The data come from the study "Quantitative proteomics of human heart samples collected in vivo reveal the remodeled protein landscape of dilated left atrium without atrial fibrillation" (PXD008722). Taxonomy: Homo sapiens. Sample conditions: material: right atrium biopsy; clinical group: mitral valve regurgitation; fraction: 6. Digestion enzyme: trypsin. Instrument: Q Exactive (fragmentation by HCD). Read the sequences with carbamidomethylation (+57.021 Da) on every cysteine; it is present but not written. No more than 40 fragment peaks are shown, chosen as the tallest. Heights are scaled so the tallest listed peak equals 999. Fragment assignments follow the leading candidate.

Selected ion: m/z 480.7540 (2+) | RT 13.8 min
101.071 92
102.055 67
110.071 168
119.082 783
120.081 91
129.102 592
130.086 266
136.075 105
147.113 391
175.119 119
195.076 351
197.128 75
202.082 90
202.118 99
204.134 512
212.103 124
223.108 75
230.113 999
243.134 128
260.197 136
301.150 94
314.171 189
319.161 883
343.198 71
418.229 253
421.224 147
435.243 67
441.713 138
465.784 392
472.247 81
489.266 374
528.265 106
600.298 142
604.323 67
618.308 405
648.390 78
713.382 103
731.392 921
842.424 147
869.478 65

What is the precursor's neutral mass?
959.493 Da. Working: subtract the proton mass 1.00728 from the m/z, then multiply by 2.

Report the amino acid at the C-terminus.
K, that is, lysine.

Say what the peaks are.
y1	147.113
y2	204.134
y3	319.161
y4	418.229
y5	489.266
y6	618.308
y7	731.392
b2	230.113
b3	343.198
y1-H2O	129.102
y1-NH3	130.086
y3-H2O	301.150
y6-H2O	600.298
y7-H2O	713.382
y8-NH3	842.424
y8-H2O++	421.224
b2-H2O	212.103
a2	202.118
LE internal	243.134
LEA internal	314.171
immonium Q	101.071
immonium E	102.055

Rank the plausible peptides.
1. TQLEAVN(+0.98)GK (prob. 99%)

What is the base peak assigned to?
The signal at m/z 230.113 is annotated b2: the first 2 residues (TQ), charge 1+.